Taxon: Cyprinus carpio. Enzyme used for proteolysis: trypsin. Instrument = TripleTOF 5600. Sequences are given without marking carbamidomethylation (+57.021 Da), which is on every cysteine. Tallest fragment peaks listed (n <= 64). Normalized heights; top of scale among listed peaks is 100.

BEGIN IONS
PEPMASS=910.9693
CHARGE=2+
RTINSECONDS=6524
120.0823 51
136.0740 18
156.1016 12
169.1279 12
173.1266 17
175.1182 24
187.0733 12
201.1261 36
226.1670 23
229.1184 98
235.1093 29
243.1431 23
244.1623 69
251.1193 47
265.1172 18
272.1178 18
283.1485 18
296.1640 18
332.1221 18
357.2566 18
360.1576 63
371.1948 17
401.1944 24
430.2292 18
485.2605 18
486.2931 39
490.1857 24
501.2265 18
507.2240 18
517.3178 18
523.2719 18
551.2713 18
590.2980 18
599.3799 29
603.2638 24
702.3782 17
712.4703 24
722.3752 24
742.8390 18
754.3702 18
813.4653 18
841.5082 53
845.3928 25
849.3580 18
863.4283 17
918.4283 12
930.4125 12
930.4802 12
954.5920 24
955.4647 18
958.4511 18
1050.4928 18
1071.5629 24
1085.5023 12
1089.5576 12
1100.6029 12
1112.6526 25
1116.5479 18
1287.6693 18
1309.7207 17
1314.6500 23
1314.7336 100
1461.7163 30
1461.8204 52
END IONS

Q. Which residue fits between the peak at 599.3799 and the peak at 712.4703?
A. The separation is 113.0904, consistent with leucine or isoleucine (L/I) at residue mass 113.0841.

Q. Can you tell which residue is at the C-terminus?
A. Lysine, i.e. K.

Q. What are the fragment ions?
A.
120.08 immonium F
201.13 a2+
229.12 b2+
235.11 internal-FS
244.16 y2+
357.26 y3+
360.16 b3+
485.26 internal-ELIE
486.29 y4+
507.22 b4+
599.38 y5+
712.47 y6+
841.51 y7+
849.36 b8-H2O+
954.59 y8+
1112.65 y10+
1314.73 y12+

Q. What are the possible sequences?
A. DLMFSDSAIELIELPK, probability 0.99